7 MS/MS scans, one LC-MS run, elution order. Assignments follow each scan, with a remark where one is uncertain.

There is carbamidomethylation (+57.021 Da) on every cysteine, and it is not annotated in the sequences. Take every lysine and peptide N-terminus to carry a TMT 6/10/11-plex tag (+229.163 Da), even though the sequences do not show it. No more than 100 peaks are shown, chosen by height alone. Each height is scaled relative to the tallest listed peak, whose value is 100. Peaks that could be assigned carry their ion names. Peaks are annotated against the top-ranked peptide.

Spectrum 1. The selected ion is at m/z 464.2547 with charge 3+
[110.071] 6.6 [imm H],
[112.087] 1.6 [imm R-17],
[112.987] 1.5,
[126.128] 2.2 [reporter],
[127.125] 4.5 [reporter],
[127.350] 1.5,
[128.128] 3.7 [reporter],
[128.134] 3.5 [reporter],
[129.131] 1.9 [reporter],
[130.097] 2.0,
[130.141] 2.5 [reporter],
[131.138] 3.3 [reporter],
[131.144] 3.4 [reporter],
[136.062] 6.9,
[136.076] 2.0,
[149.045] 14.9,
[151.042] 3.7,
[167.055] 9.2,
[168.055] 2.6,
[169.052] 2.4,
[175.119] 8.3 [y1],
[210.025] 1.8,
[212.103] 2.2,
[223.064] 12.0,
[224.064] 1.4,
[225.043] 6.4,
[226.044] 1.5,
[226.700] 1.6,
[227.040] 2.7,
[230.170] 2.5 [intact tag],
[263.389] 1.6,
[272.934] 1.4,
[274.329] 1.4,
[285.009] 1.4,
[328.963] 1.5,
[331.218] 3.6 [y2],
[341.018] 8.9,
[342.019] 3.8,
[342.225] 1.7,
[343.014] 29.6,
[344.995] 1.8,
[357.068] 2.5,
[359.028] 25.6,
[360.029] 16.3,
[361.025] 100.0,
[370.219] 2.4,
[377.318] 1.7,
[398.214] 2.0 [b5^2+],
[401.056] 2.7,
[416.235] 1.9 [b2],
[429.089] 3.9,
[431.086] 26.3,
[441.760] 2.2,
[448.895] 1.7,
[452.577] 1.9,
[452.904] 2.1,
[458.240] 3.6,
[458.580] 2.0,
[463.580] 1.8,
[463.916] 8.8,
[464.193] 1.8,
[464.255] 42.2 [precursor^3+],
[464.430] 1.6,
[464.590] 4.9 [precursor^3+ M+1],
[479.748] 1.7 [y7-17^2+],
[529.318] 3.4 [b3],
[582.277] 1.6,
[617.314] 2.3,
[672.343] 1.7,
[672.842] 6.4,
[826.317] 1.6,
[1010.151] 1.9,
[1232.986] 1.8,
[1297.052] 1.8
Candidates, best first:
1. GELHEQHRR [70%]
Neutral mass: 1389.742 Da

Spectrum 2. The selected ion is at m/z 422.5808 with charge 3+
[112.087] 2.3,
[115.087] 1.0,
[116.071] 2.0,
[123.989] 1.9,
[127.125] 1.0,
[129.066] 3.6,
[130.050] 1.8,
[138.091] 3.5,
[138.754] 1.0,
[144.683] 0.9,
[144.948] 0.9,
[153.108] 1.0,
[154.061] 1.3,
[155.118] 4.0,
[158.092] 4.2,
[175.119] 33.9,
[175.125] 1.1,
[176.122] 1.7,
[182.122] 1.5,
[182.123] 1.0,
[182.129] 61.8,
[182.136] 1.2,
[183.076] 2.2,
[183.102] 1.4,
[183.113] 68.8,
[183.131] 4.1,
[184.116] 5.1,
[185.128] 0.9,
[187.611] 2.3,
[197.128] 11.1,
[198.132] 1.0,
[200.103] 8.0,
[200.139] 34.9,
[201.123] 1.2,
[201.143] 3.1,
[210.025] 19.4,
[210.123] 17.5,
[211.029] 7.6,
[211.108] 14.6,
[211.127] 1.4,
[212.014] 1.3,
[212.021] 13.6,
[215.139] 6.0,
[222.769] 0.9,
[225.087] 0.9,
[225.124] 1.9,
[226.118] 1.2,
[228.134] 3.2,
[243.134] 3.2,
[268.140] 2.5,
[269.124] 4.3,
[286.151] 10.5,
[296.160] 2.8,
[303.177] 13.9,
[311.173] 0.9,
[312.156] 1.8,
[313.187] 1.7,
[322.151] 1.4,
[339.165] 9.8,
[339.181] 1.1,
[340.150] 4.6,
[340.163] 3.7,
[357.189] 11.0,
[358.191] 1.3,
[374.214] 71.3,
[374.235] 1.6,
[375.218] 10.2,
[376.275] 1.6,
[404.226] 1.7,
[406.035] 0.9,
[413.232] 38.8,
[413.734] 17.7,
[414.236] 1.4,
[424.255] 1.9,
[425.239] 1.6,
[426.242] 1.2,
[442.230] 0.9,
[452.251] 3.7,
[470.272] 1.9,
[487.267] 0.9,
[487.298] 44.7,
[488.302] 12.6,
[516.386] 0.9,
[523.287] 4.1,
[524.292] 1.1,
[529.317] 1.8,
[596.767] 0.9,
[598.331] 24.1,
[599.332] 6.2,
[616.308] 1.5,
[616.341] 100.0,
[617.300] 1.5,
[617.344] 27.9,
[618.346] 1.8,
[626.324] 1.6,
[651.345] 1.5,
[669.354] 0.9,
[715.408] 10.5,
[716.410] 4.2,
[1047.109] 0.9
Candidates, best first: no peptide assigned
Neutral mass: 1264.721 Da

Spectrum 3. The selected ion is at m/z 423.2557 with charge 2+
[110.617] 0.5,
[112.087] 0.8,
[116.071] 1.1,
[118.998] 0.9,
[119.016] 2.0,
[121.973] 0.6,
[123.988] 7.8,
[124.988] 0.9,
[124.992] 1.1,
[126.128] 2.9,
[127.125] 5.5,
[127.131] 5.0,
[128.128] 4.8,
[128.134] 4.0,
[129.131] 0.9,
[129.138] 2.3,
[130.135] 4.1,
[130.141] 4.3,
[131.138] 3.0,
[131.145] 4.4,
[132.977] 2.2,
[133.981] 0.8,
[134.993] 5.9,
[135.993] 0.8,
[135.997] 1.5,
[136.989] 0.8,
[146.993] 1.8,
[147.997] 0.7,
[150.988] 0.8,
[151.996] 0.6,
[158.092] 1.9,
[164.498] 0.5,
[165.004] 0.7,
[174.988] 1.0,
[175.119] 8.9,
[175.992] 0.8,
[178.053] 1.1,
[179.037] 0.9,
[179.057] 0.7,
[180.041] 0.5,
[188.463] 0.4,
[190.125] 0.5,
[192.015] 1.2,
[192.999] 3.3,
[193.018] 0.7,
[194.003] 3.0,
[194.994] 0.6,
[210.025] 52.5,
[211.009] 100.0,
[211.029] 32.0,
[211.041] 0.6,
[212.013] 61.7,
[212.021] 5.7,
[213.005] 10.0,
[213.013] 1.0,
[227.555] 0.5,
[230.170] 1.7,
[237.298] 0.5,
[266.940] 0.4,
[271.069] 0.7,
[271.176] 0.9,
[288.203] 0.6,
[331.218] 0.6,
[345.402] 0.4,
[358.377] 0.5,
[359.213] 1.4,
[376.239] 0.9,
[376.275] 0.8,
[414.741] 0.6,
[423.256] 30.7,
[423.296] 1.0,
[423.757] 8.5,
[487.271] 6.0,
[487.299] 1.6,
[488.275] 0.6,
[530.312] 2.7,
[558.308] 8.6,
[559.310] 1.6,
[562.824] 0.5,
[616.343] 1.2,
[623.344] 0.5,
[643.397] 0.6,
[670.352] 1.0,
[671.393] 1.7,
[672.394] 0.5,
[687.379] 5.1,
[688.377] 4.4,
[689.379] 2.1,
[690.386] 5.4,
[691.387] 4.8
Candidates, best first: no peptide assigned
Neutral mass: 844.497 Da

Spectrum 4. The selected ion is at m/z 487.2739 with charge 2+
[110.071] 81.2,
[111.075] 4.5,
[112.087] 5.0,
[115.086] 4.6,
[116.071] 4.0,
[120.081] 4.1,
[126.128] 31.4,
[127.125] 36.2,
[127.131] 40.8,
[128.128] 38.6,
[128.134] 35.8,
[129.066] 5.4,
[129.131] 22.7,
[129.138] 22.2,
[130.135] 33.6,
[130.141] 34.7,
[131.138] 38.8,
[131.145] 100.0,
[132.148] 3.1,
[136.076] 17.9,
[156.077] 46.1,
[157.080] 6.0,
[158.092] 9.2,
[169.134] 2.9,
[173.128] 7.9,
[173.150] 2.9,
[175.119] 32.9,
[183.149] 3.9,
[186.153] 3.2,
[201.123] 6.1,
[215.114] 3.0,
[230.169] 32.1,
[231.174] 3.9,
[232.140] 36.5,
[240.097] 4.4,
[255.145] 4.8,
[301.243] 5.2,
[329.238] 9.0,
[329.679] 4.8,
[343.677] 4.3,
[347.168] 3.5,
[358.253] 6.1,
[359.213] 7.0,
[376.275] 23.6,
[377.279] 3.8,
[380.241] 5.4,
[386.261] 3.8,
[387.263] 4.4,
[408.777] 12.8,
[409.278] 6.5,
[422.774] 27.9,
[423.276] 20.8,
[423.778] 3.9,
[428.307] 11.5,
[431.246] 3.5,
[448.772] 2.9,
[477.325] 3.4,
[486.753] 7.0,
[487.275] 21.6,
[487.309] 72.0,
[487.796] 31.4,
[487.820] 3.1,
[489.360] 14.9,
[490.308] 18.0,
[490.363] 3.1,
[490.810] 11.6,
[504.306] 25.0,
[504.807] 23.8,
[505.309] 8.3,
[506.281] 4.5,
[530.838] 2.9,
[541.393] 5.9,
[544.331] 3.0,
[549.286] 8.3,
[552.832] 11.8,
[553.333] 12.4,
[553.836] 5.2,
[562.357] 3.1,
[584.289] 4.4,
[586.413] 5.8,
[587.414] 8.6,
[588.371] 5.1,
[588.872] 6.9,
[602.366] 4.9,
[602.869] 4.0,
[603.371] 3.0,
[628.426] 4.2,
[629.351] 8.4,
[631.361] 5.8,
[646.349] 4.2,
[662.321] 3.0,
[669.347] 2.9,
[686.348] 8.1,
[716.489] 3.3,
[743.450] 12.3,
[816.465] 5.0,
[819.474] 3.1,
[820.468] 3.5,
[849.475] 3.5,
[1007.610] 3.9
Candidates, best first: not identified
Neutral mass: 972.533 Da

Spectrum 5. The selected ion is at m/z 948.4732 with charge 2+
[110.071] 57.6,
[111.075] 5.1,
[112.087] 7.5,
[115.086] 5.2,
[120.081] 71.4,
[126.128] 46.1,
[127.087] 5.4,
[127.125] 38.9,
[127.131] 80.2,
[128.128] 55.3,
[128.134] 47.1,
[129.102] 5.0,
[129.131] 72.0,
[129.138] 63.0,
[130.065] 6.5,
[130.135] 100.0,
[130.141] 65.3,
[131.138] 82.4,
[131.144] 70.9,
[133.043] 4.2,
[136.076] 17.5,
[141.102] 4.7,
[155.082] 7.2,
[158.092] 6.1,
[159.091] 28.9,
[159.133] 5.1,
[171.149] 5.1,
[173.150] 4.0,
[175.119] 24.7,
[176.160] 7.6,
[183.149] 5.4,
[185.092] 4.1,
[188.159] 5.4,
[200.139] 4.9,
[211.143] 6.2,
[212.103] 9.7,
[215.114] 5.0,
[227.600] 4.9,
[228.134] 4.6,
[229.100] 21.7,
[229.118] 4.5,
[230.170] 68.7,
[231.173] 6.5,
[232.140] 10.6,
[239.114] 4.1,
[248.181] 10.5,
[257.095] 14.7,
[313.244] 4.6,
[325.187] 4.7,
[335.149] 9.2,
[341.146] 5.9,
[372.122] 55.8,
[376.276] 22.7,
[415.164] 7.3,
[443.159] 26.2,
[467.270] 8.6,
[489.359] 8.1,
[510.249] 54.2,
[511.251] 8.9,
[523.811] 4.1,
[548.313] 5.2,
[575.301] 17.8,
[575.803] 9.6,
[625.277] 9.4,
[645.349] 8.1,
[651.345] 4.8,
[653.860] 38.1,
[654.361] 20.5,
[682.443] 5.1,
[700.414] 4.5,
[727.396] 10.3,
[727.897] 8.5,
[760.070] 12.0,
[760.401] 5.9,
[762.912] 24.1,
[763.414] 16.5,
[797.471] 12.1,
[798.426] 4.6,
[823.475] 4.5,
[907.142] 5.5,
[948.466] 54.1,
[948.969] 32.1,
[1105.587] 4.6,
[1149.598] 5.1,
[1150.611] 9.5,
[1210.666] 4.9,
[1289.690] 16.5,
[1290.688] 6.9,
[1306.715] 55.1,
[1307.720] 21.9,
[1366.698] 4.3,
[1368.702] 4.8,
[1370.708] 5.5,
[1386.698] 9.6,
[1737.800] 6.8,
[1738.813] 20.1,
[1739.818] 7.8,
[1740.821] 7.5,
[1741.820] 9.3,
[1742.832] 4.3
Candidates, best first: no reliable match
Neutral mass: 1894.932 Da

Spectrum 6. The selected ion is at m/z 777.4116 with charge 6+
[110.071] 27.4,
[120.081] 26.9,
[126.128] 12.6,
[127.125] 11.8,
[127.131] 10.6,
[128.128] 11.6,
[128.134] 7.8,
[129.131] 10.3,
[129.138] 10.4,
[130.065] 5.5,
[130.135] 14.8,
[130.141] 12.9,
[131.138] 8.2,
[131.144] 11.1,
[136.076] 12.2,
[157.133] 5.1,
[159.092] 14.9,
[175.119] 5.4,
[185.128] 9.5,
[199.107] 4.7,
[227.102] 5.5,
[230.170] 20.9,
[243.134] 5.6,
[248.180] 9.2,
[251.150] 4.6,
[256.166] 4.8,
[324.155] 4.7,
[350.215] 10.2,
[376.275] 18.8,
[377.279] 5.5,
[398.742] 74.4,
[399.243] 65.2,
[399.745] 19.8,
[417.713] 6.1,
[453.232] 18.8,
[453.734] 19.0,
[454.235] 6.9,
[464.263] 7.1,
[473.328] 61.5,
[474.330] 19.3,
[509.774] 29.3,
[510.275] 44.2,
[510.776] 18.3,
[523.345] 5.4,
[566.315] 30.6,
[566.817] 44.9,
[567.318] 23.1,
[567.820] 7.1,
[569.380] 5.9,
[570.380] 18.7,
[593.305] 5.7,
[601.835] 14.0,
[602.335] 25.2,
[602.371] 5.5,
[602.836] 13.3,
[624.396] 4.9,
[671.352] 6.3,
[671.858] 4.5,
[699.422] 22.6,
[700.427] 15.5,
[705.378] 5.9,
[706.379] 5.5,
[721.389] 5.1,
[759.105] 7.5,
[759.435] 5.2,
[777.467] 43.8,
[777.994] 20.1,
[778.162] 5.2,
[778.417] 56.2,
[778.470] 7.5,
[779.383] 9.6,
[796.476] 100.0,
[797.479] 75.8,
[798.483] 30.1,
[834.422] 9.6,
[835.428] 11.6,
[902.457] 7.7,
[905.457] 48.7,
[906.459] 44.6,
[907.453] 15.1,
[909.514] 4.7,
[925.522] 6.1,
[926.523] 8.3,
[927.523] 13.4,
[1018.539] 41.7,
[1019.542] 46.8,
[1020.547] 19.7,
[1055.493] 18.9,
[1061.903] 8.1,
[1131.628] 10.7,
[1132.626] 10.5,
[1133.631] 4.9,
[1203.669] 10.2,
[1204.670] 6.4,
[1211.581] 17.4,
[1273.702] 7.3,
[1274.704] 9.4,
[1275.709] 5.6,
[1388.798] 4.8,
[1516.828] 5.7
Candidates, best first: unidentified
Neutral mass: 4658.426 Da

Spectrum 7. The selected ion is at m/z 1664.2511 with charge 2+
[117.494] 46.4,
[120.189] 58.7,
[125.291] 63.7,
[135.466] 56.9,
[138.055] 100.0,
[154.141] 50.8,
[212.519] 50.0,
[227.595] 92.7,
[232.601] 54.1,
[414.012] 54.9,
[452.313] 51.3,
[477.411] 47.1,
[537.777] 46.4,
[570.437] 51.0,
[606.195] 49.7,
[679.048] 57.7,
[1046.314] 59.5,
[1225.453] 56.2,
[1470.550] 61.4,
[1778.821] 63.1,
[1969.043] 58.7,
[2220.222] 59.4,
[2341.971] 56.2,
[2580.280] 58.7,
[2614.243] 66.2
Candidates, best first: not identified
Neutral mass: 3326.488 Da

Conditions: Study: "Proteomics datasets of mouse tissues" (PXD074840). The analysed material came from Mus musculus. Recorded for this sample: strain: C57BL/6N; sex: male and female mixed in TMT set. Cleavage enzyme: trypsin. The mass spectrometer used was Orbitrap Exploris 240, with HCD as the fragmentation method.